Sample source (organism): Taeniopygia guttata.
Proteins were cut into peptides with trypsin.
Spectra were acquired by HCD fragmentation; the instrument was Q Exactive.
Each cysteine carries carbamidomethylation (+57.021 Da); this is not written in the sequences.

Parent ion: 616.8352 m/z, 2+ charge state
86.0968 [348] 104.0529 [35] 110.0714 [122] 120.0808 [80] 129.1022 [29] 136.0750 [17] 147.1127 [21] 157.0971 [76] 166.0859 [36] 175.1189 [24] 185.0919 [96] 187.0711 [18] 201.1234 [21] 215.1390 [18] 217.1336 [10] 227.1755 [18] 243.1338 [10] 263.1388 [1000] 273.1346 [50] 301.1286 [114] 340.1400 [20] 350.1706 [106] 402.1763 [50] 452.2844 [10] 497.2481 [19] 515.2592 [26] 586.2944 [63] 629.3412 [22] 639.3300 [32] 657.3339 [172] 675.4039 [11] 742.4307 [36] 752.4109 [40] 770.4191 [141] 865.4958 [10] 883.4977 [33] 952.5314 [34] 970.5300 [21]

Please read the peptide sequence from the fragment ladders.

The neutral mass is 1231.656 Da for the 2+ precursor at m/z 616.8352.

y series read C-terminus first; origin at water plus a proton (19.018):
y1 166.0859: +147.0681 = F
y2 263.1388: +97.0529 = P
y3 350.1706: +87.0318 = S
Step from the final y ion to the whole peptide (MH+): 882.49 = a gap, not read here

b series read N-terminus first; origin at a proton (1.007):
b2 301.1286: +300.1213 = perhaps H + Y, or N + W (order unknown)
b3 402.1763: +101.0477 = T
b4 515.2592: +113.0829 = L/I
b5 586.2944: +71.0352 = A
b6 657.3339: +71.0395 = A
b7 770.4191: +113.0852 = L/I
b8 883.4977: +113.0786 = L/I
b9 970.5300: +87.0323 = S
Step from the final b ion to the whole peptide (MH+ - H2O): 244.12 = perhaps F + P, or L/I + M (order unknown)

So far the sequence reads [gap 300.1213]TLAALLSPF, with masses in place of the unread parts. Leu and Ile weigh the same, so both are written L.

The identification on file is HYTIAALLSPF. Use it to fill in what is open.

HY weighs 300.122, for the gap of 300.1213.
Peptide mass: 1231.660 Da (calculated).

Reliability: confident
Explained peaks: 166.0859 [y1]; 263.1388 [y2]; 350.1706 [y3]; 301.1286 [b2]; 402.1763 [b3]; 515.2592 [b4]; 586.2944 [b5]; 657.3339 [b6]; 770.4191 [b7]; 883.4977 [b8]; 970.5300 [b9]; 497.2481 [b4-H2O]; 639.3300 [b6-H2O]; 752.4109 [b7-H2O]; 865.4958 [b8-H2O]; 952.5314 [b9-H2O]; 273.1346 [a2]; 629.3412 [a6]; 157.0971 [internal SP-CO]; 185.0919 [internal SP]; 201.1234 [internal LS]; 215.1390 [internal TI]; 227.1755 [internal LL]; 86.0968 [imm. L/I]; 110.0714 [imm. H]; 120.0808 [imm. F]; 136.0750 [imm. Y]